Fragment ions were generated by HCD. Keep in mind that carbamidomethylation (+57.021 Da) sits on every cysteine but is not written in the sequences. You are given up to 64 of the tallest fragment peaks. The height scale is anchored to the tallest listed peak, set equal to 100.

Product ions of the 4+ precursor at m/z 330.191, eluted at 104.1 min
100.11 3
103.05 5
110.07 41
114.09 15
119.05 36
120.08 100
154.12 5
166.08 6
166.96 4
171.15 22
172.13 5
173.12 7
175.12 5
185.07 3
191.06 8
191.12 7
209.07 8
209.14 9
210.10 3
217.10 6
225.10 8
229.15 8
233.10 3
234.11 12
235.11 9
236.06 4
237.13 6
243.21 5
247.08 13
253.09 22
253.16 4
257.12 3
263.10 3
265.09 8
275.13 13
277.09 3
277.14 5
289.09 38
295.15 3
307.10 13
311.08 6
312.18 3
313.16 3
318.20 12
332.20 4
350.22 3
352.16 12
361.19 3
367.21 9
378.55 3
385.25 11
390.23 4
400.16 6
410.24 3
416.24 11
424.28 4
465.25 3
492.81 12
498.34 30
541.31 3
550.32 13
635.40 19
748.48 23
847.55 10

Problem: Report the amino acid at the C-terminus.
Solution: Leucine or isoleucine, L/I.

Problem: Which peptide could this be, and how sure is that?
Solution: AFDHVLHLRPL
Probability: 99%
Runners-up: none

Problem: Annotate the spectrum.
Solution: immonium H at 110.07 | y1-H2O at 114.09 | immonium F at 120.08 | a2 at 191.12 | int(HV-CO) at 209.14 | y2 at 229.15 | int(FD-CO) at 235.11 | int(HV) at 237.13 | int(DH) at 253.09 | int(FD) at 263.10 | y5++ at 318.20 | int(HVL) at 350.22 | int(DHV) at 352.16 | y9+++ at 367.21 | y3 at 385.25 | int(FDH) at 400.16 | y10+++ at 416.24 | y7++ at 424.28 | int(DHVL) at 465.25 | y8++ at 492.81 | y4 at 498.34 | y9-H2O++ at 541.31 | y9++ at 550.32 | y5 at 635.40 | y6 at 748.48 | y7 at 847.55